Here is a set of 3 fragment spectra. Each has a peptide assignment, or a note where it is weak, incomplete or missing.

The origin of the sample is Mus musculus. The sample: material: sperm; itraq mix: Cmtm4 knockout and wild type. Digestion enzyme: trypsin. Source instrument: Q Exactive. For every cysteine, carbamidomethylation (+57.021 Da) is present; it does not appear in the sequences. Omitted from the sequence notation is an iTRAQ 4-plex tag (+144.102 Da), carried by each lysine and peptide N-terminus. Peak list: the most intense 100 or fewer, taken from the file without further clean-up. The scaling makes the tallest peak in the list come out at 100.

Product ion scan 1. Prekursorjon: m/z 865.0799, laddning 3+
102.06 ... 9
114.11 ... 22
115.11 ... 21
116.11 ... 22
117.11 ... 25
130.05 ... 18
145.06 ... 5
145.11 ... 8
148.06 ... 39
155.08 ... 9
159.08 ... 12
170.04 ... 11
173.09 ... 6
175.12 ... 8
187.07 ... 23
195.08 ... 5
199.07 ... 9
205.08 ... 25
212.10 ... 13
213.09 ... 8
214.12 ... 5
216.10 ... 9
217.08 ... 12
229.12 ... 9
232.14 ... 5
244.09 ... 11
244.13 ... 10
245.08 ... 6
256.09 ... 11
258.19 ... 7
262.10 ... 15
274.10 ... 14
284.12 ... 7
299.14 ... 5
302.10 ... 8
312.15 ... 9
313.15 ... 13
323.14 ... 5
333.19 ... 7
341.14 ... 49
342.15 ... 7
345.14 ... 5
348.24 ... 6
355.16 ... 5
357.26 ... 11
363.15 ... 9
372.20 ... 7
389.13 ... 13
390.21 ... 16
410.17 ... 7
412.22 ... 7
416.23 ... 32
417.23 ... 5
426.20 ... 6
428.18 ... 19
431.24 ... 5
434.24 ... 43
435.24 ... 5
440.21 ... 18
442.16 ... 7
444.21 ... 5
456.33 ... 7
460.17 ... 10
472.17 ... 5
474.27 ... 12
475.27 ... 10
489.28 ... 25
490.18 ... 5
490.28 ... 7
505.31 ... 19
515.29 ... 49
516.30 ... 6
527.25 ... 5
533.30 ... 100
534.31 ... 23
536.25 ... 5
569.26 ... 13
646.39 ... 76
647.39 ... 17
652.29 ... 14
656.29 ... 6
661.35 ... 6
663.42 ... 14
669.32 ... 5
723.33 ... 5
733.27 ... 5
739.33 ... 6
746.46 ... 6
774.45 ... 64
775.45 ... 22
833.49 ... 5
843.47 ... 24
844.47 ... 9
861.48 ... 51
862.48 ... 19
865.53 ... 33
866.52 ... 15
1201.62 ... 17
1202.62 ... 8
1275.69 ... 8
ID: STTVLQSPGGEVETAAAVSGEDTGGE
Confidence: secure
Monoisotopic mass: 2592.2160 Da | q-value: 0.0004 | From protein: Transmembrane protein 190 (Tmem190, Q9D2E9) | Residues: 140-165
Explained peaks: imm. E = 102.06, tag reporter = 114.11, tag reporter = 115.11, tag reporter = 116.11, tag reporter = 117.11, y1-H2O = 130.05, int SG = 145.06, tag ion = 145.11, y1 = 148.06, int PG = 155.08, int TG = 159.08, int TA = 173.09, y2-H2O = 187.07, int DT-H2O = 199.07, y2 = 205.08, int PGG = 212.10, int AAA = 214.12, int QS = 216.10, int DT = 217.08, int EV = 229.12, b1 = 232.14, y3-H2O = 244.09, int TAA = 244.13, int ED = 245.08, int SGE-H2O = 256.09, y3 = 262.10, int SGE = 274.10, int SPGG = 299.14, int GED = 302.10, int QSP = 313.15, b2 = 333.19, int PGGE = 341.14, int PGGE iso1 = 342.15, y4-H2O = 345.14, y4 = 363.15, int SGED = 389.13, b3-H2O = 416.23, b3-H2O iso1 = 417.23, b3 = 434.24, b3 iso1 = 435.24, int PGGEV = 440.21, y5-H2O = 460.17, a4 = 505.31, b4-H2O = 515.29, b4-H2O iso1 = 516.30, b4 = 533.30, b4 iso1 = 534.31, int PGGEVE = 569.26, b5 = 646.39, b5 iso1 = 647.39, y8-H2O = 733.27, a6 = 746.46, b6 = 774.45, b6 iso1 = 775.45, a7 = 833.49, b7-H2O = 843.47, b7-H2O iso1 = 844.47, b7 = 861.48, b7 iso1 = 862.48, b11 = 1201.62, b11 iso1 = 1202.62

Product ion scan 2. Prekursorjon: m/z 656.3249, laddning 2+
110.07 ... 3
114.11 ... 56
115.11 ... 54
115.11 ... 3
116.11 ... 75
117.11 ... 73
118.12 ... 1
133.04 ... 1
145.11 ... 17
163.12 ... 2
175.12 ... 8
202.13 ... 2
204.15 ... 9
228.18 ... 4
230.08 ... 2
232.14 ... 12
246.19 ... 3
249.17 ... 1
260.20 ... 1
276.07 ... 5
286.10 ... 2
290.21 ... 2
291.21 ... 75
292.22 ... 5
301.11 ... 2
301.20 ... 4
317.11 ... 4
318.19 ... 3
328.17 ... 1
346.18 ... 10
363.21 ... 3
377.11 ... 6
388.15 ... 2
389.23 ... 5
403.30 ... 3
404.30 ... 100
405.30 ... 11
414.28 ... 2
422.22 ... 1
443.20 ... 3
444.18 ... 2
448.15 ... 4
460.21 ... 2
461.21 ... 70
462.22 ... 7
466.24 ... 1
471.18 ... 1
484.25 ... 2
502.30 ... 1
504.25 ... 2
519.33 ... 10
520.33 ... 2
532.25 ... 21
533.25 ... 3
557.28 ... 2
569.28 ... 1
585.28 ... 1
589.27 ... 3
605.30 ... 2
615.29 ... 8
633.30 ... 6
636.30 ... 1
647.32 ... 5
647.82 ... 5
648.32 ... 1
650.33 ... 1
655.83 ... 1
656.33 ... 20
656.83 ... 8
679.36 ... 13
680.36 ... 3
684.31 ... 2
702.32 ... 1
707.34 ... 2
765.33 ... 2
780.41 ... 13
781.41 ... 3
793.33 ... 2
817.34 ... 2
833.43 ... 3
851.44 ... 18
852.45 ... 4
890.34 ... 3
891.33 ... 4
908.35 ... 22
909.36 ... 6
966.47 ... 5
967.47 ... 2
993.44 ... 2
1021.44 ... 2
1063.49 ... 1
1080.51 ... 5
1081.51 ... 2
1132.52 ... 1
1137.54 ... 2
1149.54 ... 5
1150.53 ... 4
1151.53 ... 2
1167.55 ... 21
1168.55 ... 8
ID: SNDATCDIK
Confidence: secure
Monoisotopic mass: 1310.6380 Da | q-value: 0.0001 | From protein: Pyruvate dehydrogenase E1 component subunit alpha, testis-specific form, mitochondrial (Pdha2, P35487) | Residues: 32-40
Explained peaks: tag reporter = 114.11, tag reporter = 115.11, tag reporter = 115.11, tag reporter = 116.11, tag reporter = 117.11, tag reporter iso1 = 118.12, imm. C(cam) = 133.04, tag ion = 145.11, a1 = 204.15, int ND = 230.08, b1 = 232.14, int CD = 276.07, y1 = 291.21, y1 iso1 = 292.22, int NDA = 301.11, a2 = 318.19, b2-H2O = 328.17, b2 = 346.18, int TCD = 377.11, y2 = 404.30, y2 iso1 = 405.30, b3-H2O = 443.20, b3-NH3 = 444.18, int DATC = 448.15, b3 = 461.21, b3 iso1 = 462.22, y3-NH3 = 502.30, a4 = 504.25, y3 = 519.33, y3 iso1 = 520.33, b4 = 532.25, b4 iso1 = 533.25, a5 = 605.30, b5-H2O = 615.29, b5 = 633.30, precursor-H2O(2+) = 647.32, precursor-NH3(2+) = 647.82, precursor-NH3(2+) iso1 = 648.32, precursor(2+) = 656.33, precursor(2+) iso1 = 656.83, y4 = 679.36, y4 iso1 = 680.36, a6 = 765.33, y5 = 780.41, y5 iso1 = 781.41, b6 = 793.33, y6-H2O = 833.43, y6 = 851.44, y6 iso1 = 852.45, b7-H2O = 890.34, b7-NH3 = 891.33, b7 = 908.35, b7 iso1 = 909.36, y7 = 966.47, y7 iso1 = 967.47, a8 = 993.44, b8 = 1021.44, y8-NH3 = 1063.49, y8 = 1080.51, y8 iso1 = 1081.51

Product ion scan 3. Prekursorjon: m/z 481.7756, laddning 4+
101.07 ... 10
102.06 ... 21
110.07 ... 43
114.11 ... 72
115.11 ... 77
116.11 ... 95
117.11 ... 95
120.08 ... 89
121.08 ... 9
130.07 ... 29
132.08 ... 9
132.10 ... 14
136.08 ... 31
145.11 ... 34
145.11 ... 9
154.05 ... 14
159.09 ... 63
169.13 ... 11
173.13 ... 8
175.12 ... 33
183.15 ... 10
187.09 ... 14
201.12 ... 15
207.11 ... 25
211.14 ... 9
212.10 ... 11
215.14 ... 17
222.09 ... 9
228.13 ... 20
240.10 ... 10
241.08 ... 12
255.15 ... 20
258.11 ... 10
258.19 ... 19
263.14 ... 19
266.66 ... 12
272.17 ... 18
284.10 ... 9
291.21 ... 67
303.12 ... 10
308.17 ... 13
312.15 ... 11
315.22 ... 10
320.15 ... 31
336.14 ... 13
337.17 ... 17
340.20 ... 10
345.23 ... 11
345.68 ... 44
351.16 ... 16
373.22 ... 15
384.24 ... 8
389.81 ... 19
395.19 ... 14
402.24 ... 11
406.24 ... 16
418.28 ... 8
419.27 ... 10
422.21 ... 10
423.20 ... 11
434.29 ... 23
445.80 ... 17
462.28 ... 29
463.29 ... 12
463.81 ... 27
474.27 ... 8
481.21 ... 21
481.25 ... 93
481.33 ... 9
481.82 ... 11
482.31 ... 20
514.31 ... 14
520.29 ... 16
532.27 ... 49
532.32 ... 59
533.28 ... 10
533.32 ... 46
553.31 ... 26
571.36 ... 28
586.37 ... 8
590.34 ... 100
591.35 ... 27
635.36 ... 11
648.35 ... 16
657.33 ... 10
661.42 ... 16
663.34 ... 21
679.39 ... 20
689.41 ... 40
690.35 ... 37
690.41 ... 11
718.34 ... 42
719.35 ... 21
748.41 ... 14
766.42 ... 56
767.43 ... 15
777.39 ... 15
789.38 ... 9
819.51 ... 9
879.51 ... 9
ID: LGFAGVVQEISFGT(-h2o)TK
Confidence: uncertain
Could also be: LGFAGVVQEISFGTT(-h2o)K - uncertain
Localization is not certain.
From protein: T-complex protein 1 subunit epsilon (Cct5, P80316) | Residues: 353-368
Explained peaks (best match): imm. Q = 101.07, imm. E = 102.06, tag reporter = 114.11, tag reporter = 115.11, tag reporter = 116.11, tag reporter = 117.11, imm. F = 120.08, imm. F iso1 = 121.08, tag ion = 145.11, int AGV = 228.13, b1 = 258.19, y4(2+) = 266.66, y1 = 291.21, b2 = 315.22, y5(2+) = 340.20, a3 = 434.29, b3 = 462.28, b3 iso1 = 463.29, y4-H2O = 514.31, y4 = 532.32, b5 = 590.34, b5 iso1 = 591.35, a6 = 661.42, y5 = 679.39, b6 = 689.41, b6 iso1 = 690.41, y6-H2O = 748.41, y6 = 766.42, y6 iso1 = 767.43, y7 = 879.51